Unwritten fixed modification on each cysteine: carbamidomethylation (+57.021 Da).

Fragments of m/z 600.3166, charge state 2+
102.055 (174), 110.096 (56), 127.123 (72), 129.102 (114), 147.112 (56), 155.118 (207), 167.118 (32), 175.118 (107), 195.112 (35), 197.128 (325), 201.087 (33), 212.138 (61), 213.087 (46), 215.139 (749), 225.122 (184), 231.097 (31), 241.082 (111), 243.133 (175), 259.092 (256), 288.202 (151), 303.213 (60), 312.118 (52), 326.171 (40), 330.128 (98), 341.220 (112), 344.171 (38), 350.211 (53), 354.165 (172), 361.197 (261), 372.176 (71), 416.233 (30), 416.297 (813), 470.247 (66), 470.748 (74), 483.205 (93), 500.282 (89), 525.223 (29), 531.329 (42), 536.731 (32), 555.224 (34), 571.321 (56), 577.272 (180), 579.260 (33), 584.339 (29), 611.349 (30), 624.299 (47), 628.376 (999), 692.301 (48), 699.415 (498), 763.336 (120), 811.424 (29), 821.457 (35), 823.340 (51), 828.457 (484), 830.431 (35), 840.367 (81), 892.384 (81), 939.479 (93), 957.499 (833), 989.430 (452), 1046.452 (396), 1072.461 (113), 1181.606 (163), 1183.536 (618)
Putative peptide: EIEEAPDIRK
Conf.: 0.99
Next best: none in contention
Chemical formula: C51H86N14O19
Precursor error: -0.6 ppm
Matched intensity: 60%
Bonds covered: 8 of 9
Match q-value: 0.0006
Order taken from the database: E1-I2
Peak identities: 147.112: y1 | 303.213: y2 | 416.297: y3 | 531.329: y4 | 628.376: y5 | 699.415: y6 | 350.211: y6^2 | 828.457: y7 | 957.499: y8 | 243.133: b2 | 372.176: b3 | 129.102: y1-H2O | 611.349: y5-NH3 | 811.424: y7-NH3 | 470.247: y8-H2O^2 | 225.122: b2-H2O | 354.165: b3-H2O | 483.205: b4-H2O | 102.055: a1 | 215.139: a2 | 201.087: int. EA | 213.087: int. PD | 231.097: int. EE-CO | 241.082: int. EE-H2O | 259.092: int. EE | 312.118: int. EEA-H2O | 326.171: int. PDI | 330.128: int. EEA | 470.748: y8-H2O^2 isotope

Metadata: Digest: trypsin. Acquired on Orbitrap Fusion Lumos.